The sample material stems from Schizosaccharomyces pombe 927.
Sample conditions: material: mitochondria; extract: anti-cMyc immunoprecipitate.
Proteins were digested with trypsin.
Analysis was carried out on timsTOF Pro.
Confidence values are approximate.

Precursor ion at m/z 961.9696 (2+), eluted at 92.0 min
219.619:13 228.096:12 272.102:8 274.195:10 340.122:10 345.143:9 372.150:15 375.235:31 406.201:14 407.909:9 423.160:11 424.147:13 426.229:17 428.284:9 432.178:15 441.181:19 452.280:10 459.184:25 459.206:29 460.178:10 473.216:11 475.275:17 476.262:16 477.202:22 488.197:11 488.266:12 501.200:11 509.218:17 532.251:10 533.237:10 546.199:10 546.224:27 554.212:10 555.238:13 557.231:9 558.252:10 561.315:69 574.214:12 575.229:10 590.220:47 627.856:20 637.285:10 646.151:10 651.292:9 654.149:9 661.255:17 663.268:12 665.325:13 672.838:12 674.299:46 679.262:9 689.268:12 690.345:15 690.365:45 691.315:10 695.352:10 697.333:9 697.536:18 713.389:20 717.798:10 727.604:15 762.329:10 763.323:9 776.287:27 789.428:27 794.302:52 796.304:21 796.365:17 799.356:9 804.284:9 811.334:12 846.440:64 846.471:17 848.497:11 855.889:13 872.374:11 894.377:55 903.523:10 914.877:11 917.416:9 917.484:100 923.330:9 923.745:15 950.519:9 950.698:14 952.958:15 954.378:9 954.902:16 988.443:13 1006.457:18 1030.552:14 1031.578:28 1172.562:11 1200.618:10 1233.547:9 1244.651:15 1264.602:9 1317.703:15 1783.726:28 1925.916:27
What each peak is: y3 at 375.235, b6-H2O at 459.184, b6 at 477.202, y4 at 561.315, b7-H2O at 590.220, b8-H2O at 661.255, b8 at 679.262, y5 at 690.365, b9-H2O at 776.287, y6 at 789.428, b9 at 794.302, y7 at 846.440, y8 at 917.484, precursor-H2O++ at 952.958, b11-H2O at 988.443, b11 at 1006.457, y9 at 1030.552, y11 at 1244.651
Possible sequences: {"SSGSGTMADVIAGVEWTVR": 0.99}
PTMs: none | Monoisotopic mass: 1921.9204 Da | Intensity explained: 35% | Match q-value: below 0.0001 | Protein: Sexual differentiation process putative subtilase-type proteinase isp6 (isp6, P40903) | Residues: 282-300 | Protein's organism: Schizosaccharomyces pombe | Measured neutral mass: 1921.925 Da